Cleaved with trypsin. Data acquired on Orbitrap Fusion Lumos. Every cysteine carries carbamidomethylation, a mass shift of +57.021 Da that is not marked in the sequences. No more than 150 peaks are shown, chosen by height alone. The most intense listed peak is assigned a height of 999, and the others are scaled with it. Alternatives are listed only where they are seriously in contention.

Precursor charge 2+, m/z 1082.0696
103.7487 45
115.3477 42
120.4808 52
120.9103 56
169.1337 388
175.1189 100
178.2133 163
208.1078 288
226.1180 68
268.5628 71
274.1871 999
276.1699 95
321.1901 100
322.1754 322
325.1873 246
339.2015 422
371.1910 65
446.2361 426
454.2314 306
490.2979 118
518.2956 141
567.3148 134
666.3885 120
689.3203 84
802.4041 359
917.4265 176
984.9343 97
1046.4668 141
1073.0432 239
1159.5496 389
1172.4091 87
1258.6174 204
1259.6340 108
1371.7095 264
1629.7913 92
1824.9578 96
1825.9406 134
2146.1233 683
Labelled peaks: 175.1189 y(1) +R | 274.1871 y(2) +V | 446.2361 y(4) +GD | 689.3203 y(6) +QD | 802.4041 y(7) +L | 917.4265 y(8) +D | 1046.4668 y(9) +E | 1159.5496 y(10) +L | 1258.6174 y(11) +V | 1371.7095 y(12) +L | 226.1180 b(2) +QP | 339.2015 b(3) +I | 208.1078 b(2)-H2O | 321.1901 b(3)-H2O | 322.1754 b(3)-NH3 | 518.2956 b(5)-NH3 | 325.1873 int(PVQ) | 371.1910 int(QEL) | 454.2314 int(PVQE) | 567.3148 int(PVQEL)
Top candidate: QPIPVQELVLEDLQDGDVR
Estimated confidence: 99%
Alternative assignments: none
Elemental formula: C94H155N25O33
Calculated monoisotopic mass: 2162.1219 Da
Matched intensity: 66%
Bonds covered: 12 of 18
Precursor neutral mass: 2162.125 Da
Residues the ladder does not order: Q1-P2, P4-E7, Q14-D15, G16-D17